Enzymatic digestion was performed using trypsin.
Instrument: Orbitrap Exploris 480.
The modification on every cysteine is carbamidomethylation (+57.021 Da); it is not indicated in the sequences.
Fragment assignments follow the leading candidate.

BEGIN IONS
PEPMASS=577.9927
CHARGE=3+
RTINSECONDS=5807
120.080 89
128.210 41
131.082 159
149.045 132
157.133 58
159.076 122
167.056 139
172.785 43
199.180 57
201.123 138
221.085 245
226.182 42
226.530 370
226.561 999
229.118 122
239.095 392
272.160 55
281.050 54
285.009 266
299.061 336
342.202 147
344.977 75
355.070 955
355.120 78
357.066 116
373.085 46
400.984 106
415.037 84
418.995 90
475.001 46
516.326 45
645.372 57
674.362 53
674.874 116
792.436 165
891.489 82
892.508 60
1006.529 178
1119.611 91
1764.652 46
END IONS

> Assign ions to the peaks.
120.08 [immonium F], 131.08 [a(2)+], 159.08 [b(2)+], 272.16 [b(3)+], 516.33 [y(4)+], 645.37 [y(5)+], 674.36 [y(11)++], 792.44 [y(6)+], 1006.53 [y(8)+], 1119.61 [y(9)+]

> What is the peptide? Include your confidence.
* SAILDIIDVFEVNRK [strong, 85%]
* SAILDILDVFEVNRK [very weak, 15%]
Mass alone cannot separate the I and L versions.

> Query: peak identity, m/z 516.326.
It is y(4)+ at m/z 516.326: the last 4 residues (VNRK), charge 1+.

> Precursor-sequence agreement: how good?
With a calculated m/z of 577.9928, the error comes to -0.2 ppm.

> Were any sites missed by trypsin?
No cut occurred after R14, so the count is 1.

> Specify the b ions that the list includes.
b2 and b3.